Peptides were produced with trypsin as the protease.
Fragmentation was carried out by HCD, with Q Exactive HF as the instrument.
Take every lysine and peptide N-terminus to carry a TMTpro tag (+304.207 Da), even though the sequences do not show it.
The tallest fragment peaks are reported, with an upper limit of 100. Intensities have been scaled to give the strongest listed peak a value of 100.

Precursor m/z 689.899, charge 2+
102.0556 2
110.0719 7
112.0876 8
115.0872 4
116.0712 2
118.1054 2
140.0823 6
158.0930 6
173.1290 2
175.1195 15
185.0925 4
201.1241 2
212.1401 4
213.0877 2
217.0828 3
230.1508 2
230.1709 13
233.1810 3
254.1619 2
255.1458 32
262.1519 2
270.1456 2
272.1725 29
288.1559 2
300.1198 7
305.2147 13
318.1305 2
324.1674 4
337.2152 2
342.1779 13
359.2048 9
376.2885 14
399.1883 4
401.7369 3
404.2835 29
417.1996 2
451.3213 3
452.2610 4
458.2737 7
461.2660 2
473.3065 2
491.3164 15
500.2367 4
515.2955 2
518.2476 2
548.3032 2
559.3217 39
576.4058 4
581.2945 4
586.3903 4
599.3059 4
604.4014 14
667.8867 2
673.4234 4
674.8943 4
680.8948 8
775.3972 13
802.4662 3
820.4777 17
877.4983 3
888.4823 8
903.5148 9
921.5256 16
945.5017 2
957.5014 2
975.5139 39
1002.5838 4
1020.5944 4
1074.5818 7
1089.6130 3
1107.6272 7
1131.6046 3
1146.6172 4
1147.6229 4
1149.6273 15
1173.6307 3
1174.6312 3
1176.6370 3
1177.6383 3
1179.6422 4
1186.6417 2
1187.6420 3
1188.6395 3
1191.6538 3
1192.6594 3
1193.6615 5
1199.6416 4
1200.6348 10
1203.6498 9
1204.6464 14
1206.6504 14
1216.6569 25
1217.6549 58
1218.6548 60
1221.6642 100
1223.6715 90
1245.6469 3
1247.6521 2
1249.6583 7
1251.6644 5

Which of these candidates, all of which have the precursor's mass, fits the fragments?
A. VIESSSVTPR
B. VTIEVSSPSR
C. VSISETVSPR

C, that is, VSISETVSPR. The number of matched b and y ions is 7 for A, 6 for B and 15 for C.

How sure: very high
Identified fragments:
* 975.51 = y9+
* 559.32 = y5+
* 255.15 = y2-NH3+
* 272.17 = y2+
* 404.28 = b1+
* 820.48 = b5+
* 921.53 = b6+
* 175.12 = y1+
* 491.32 = b2+
* 604.40 = b3+
* 376.29 = a1+
* 305.21 = whole tag
* 342.18 = y3-NH3+
* 775.40 = y7+
* 903.51 = b6-H2O+
* 359.20 = y3+
* 888.48 = y8+
* 680.89 = p-H2O++
* 112.09 = immonium R-NH3
* 1107.63 = b8+
* 300.12 = internal SET-H2O
* 458.27 = y4+
* 158.09 = y1-NH3+
* 586.39 = b3-H2O+
* 1002.58 = b7-H2O+
* 673.42 = b4-H2O+
* 576.41 = a3+
* 1020.59 = b7+
* 802.47 = b5-H2O+
* 1089.61 = b8-H2O+
* 102.06 = immonium E
* 417.20 = internal SISE
* 270.15 = internal SIS-H2O
* 957.50 = y9-H2O+
* 318.13 = internal SET
* 473.31 = b2-H2O+
* 288.16 = internal SIS
* 254.16 = y2-H2O+